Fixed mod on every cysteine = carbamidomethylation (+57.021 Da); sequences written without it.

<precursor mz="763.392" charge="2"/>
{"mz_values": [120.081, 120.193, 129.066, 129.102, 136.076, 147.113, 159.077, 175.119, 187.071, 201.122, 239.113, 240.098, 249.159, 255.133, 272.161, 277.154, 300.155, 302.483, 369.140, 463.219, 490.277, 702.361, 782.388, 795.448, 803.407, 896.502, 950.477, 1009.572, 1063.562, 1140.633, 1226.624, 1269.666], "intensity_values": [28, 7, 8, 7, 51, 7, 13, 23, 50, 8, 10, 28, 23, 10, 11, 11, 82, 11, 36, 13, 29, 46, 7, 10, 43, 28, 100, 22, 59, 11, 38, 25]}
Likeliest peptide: DALYLFTPDIMAR
Estimated probability: 90%
Alternative assignments: DALYIFTPDLMAR - 10%
Modifications: none
Theoretical neutral mass: 1524.7647 Da
Ion assignments under the best match:
| m/z | ion |
|---|---|
| 120.08 | immonium F |
| 136.08 | immonium Y |
| 159.08 | a2 |
| 175.12 | y1 |
| 187.07 | b2 |
| 249.16 | internal LY-CO |
| 272.16 | a3 |
| 277.15 | internal LY |
| 300.16 | b3 |
| 463.22 | b4 |
| 490.28 | y4 |
| 702.36 | y6 |
| 803.41 | y7 |
| 950.48 | y8 |
| 1063.56 | y9 |
| 1226.62 | y10 |

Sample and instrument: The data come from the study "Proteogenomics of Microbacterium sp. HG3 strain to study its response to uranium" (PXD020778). The sample originates from Microbacterium sp. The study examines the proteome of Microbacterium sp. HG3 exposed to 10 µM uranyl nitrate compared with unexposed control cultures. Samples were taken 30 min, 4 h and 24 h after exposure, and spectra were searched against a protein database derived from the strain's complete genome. The sample: strain: HG3. The proteins had been digested by trypsin. Data were collected on Q Exactive HF.